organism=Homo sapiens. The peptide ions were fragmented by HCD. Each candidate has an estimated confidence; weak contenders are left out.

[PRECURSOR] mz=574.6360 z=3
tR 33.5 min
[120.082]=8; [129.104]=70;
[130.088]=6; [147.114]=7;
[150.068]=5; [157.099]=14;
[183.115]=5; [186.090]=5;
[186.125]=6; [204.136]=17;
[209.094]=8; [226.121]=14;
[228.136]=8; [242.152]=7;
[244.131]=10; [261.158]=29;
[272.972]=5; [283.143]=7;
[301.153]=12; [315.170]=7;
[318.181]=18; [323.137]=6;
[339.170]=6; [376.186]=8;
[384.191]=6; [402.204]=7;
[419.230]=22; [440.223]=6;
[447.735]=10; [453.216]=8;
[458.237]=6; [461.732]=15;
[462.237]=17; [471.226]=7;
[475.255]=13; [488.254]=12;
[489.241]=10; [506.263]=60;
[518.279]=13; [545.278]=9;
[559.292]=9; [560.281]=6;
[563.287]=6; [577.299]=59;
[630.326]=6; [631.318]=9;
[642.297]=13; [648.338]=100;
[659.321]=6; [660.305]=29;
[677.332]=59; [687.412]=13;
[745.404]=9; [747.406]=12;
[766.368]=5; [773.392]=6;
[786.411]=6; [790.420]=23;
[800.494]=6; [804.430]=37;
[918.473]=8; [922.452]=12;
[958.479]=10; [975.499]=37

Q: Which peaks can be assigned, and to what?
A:
| m/z | ion |
|---|---|
| 147.114 | y1 +K |
| 204.136 | y2 +G |
| 318.181 | y3 +N |
| 419.230 | y4 +T |
| 506.263 | y5 +S |
| 577.299 | y6 +A |
| 648.338 | y7 +A |
| 747.406 | y8 +V |
| 804.430 | y9 +G |
| 186.125 | b2 +KG |
| 315.170 | b3 +E |
| 462.237 | b4 +F |
| 563.287 | b5 +T |
| 677.332 | b6 +N |
| 339.170 | b6++ |
| 790.420 | b7 +L |
| 918.473 | b8 +Q |
| 975.499 | b9 +G |
| 488.254 | b9++ |
| 129.104 | y1-H2O |
| 130.088 | y1-NH3 |
| 301.153 | y3-NH3 |
| 402.204 | y4-NH3 |
| 489.241 | y5-NH3 |
| 559.292 | y6-H2O |
| 630.326 | y7-H2O |
| 786.411 | y9-H2O |
| 458.237 | y10-NH3++ |
| 545.278 | b5-H2O |
| 659.321 | b6-H2O |
| 660.305 | b6-NH3 |
| 773.392 | b7-NH3 |
| 958.479 | b9-NH3 |
| 157.099 | int GV |
| 186.090 | int QG |
| 228.136 | int NL |
| 242.152 | int LQ |
| 120.082 | immonium F |

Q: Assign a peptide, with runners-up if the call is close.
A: KGEFTNLQGVAASTNGK (confident, 99%)

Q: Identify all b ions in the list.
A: b2, b3, b4, b5, b6, b7, b8 and b9.

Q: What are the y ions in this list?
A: y1, y2, y3, y4, y5, y6, y7, y8 and y9.

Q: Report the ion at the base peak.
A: The ion y7 accounts for m/z 648.338: the last 7 residues (AASTNGK), charge 1+.